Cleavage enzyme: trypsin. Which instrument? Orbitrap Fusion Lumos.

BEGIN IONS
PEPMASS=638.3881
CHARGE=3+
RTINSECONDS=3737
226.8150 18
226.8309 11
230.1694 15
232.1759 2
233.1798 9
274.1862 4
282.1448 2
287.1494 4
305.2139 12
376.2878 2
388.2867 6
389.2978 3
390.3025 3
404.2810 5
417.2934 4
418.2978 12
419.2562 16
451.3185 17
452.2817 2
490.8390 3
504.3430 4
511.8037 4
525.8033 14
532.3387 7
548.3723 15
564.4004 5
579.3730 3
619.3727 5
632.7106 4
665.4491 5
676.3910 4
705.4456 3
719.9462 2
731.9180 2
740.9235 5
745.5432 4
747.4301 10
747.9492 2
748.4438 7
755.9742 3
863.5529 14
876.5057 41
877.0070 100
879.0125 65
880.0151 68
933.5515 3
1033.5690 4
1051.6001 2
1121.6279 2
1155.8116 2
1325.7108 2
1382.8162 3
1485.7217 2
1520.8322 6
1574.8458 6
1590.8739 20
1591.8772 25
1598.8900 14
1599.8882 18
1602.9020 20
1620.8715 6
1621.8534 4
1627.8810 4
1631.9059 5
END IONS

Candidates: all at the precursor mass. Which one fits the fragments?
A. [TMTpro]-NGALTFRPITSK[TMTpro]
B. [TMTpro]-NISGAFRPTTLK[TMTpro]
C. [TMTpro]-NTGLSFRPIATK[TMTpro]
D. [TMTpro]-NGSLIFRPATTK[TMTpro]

[TMTpro]-NISGAFRPTTLK[TMTpro] (B).

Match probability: 99%
Peaks accounted for: 305.2139 intact tag | 419.2562 b1 | 451.3185 y1 | 504.3430 a2 | 525.8033 b7^2 | 532.3387 b2 | 564.4004 y2 | 619.3727 b3 | 632.7106 p-NH3^3 | 665.4491 y3 | 676.3910 b4 | 731.9180 b11^2 | 747.4301 b5 | 747.9492 y11^2 | 863.5529 y5 | 1033.5690 b7-NH3